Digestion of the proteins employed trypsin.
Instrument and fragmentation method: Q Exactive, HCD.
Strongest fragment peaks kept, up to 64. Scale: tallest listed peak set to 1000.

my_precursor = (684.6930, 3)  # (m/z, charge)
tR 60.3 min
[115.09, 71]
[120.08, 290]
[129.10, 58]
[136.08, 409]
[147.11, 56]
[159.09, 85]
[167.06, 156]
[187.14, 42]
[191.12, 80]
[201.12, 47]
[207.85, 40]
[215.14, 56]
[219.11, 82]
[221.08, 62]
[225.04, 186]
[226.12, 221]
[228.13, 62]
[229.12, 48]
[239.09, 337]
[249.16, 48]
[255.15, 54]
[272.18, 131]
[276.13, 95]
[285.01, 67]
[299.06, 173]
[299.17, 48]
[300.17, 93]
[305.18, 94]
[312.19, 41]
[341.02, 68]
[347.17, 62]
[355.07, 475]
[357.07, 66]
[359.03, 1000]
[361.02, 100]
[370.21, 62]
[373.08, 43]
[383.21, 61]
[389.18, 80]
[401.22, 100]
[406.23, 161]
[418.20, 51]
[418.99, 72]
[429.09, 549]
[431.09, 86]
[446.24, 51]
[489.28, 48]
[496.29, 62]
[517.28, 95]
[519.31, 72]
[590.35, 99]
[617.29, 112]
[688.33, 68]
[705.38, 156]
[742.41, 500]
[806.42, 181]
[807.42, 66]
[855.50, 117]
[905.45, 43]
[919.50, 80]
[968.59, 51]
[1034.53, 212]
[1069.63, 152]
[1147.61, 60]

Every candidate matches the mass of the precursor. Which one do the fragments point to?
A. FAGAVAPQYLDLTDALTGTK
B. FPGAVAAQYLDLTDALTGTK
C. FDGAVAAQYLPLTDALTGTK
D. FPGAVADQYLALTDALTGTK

Choose A, FAGAVAPQYLDLTDALTGTK. Match counts for b and y ions: 16 for A, 11 for B, 8 for C and 8 for D.

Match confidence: very strong
Fragment ions:
ion	m/z
immonium F	120.08
y(1)-H2O	129.10
immonium Y	136.08
y(1)	147.11
a(2)	191.12
b(2)	219.11
internal GAV	228.13
b(3)	276.13
internal AGAV	299.17
y(3)	305.18
b(4)	347.17
internal PQY	389.18
y(4)	406.23
b(5)	446.24
a(6)	489.28
b(6)	517.28
y(5)	519.31
y(6)	590.35
internal PQYLD	617.29
y(7)	705.38
y(8)	806.42
b(9)	905.45
y(9)	919.50
y(10)	1034.53
y(11)	1147.61